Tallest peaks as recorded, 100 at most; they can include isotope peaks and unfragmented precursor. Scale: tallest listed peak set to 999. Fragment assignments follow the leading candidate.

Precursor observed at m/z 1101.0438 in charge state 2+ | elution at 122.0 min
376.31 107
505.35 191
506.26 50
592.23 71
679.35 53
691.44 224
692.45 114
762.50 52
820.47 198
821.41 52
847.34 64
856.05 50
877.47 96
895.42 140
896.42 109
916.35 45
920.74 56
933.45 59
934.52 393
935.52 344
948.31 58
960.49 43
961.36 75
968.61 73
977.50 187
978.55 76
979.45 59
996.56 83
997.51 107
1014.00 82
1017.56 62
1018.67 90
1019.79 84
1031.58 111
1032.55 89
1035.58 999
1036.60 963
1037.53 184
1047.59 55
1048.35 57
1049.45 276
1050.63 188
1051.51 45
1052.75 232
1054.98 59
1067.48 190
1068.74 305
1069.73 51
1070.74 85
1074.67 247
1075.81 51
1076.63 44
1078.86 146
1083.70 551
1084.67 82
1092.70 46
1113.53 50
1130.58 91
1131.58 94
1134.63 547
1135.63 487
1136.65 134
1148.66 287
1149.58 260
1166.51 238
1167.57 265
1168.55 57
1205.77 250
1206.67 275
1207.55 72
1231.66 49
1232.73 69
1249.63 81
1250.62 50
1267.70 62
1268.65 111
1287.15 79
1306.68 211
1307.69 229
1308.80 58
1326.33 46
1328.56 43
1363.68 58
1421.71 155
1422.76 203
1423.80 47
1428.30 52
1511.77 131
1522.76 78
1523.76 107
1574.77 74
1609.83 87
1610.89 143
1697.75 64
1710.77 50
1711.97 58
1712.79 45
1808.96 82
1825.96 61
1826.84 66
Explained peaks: y(1) at 376.31, y(2) at 505.35, y(2) iso1 at 506.26, b(5) at 592.23, b(6) at 679.35, y(3) at 691.44, y(3) iso1 at 692.45, y(4) at 820.47, y(4) iso1 at 821.41, y(13) 2+ at 856.05, b(8)-H2O at 877.47, b(8) at 895.42, y(5) at 934.52, b(9) at 996.56, y(6)-H2O at 1017.56, y(6) at 1035.58, b(10)-H2O at 1049.45, b(10)-H2O iso1 at 1050.63, b(10) at 1067.48, y(7) at 1134.63, y(7) iso1 at 1135.63, b(11)-H2O at 1148.66, b(11)-H2O iso1 at 1149.58, b(11) at 1166.51, y(8) at 1205.77, b(12)-H2O at 1249.63, b(12) at 1267.70, y(9) at 1306.68, b(13)-H2O at 1363.68, y(10) at 1421.71, y(11) at 1522.76, y(12) at 1609.83, y(13) at 1710.77, y(13) iso1 at 1711.97, b(16) at 1825.96, b(16) iso1 at 1826.84
Call: TFLETSTDTAVTNEWEK(tmt)
Match confidence: 99%
Mods: a TMT 6/10/11-plex tag on K17 | Formula: C94[13C]4H150N21[15N]O35 | Calculated mass: 2200.0738 Da | Intensity explained: 46% | Bonds covered: 13 of 16 | Source protein: Band 4.1-like protein 3 (EPB41L3, Q9Y2J2) | Taxon: Homo sapiens | Measured neutral mass: 2200.073 Da

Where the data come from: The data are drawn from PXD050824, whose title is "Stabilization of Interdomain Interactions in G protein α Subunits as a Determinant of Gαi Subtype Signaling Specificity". The biological source of the sample is Homo sapiens. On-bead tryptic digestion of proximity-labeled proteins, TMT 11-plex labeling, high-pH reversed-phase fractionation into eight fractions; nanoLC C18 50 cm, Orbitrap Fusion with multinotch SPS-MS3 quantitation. Proteins were cut into peptides with trypsin. The mass spectrometer used was Orbitrap Fusion, with CID as the fragmentation method. Low-resolution MS/MS; allow 0.5 m/z on fragment masses.